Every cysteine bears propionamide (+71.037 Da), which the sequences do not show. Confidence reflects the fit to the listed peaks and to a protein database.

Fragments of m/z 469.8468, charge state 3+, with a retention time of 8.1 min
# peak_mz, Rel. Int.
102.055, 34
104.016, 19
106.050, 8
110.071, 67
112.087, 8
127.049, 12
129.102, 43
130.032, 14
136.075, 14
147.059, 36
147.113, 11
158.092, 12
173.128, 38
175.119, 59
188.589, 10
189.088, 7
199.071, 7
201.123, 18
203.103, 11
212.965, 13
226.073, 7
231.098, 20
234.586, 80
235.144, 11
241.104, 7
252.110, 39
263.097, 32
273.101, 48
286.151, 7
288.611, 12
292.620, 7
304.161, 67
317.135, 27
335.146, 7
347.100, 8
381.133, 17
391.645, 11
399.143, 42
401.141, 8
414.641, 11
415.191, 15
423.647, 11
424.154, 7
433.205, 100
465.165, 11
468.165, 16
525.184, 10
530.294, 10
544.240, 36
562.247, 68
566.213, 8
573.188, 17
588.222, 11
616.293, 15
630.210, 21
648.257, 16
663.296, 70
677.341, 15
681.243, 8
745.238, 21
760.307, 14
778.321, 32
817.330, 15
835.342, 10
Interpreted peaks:
m/z 175.119: y1 +R
m/z 304.161: y2 +E
m/z 433.205: y3 +E
m/z 562.247: y4 +E
m/z 663.296: y5 +T
m/z 778.321: y6 +D
m/z 835.342: y7 +G
m/z 252.110: b2 +HN
m/z 399.143: b3 +M[Oxidation]
m/z 573.188: b4 +C
m/z 630.210: b5 +G
m/z 745.238: b6 +D
m/z 423.647: b7^2 +T
m/z 158.092: y1-NH3
m/z 286.151: y2-H2O
m/z 415.191: y3-H2O
m/z 544.240: y4-H2O
m/z 760.307: y6-H2O
m/z 817.330: y7-H2O
m/z 335.146: b3-CH4SO
m/z 381.133: b3-H2O
m/z 566.213: b5-CH4SO
m/z 681.243: b6-CH4SO
m/z 414.641: b7-H2O^2
m/z 203.103: internal TE-CO
m/z 231.098: internal TE
m/z 347.100: internal CGD
m/z 102.055: imm(E)
m/z 110.071: imm(H)
m/z 112.087: imm(R-NH3)
Best candidate: HNM[Oxidation]CGDTEEER (0.99)
Molecular formula: C52H82N18O24S2
Mass error: -0.4 ppm
Intensity explained: 58%
Organism: Bos taurus

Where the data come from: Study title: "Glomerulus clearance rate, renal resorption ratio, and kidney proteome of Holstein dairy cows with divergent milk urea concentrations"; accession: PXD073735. Sample from Bos taurus. Sample conditions: strain: German Holstein; material: kidney cortex and medulla; medium: total mixed ration, 15% crude protein. Protein digestion was performed with trypsin. The instrument was Q Exactive HF.